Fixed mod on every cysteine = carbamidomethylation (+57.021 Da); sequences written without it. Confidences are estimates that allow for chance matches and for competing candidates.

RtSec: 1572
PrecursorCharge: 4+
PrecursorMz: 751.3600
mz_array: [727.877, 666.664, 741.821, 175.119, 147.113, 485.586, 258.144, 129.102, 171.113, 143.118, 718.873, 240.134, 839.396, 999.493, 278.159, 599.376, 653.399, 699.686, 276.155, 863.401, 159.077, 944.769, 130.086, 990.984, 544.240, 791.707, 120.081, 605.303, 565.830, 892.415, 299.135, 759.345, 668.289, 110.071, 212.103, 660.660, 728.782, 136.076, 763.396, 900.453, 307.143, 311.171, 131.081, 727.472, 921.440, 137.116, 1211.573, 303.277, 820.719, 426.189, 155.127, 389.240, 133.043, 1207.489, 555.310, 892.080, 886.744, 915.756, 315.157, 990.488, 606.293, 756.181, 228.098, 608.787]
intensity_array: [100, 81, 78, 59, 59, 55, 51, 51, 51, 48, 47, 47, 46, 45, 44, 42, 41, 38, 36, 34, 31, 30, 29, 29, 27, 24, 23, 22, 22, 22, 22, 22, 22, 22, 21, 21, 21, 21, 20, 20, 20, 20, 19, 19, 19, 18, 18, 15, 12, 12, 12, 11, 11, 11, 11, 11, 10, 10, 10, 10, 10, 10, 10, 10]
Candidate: VASASAGSCDVPSPFNHRPGSHLDSHRR isolated at M+1
Reliability: 40%
Runners-up: VASASAGSCDVPSPFN[+0.9840]HRPGSHLDSHRR (confidence 20%)
A deamidated peptide is hard to tell from a heavier isotope of the unmodified one.
Identified fragments, assuming the first:
  110.07 imm. H
  120.08 imm. F
  133.04 imm. C(cam)
  143.12 a2
  171.11 b2
  175.12 y1
  240.13 b3-H2O
  258.14 b3
  278.16 y4^2
  311.17 b4-H2O
  485.59 y12^3
  555.31 y4
  718.87 y12-H2O^2
  727.88 y12^2
  990.49 y8-NH3

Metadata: This sample is of Homo sapiens origin. Experimental condition: strain: HEK293; material: cells; extract: total proteome; method: SILAC labelling; fraction: 09. Proteolysis: trypsin. The fragments were produced by HCD.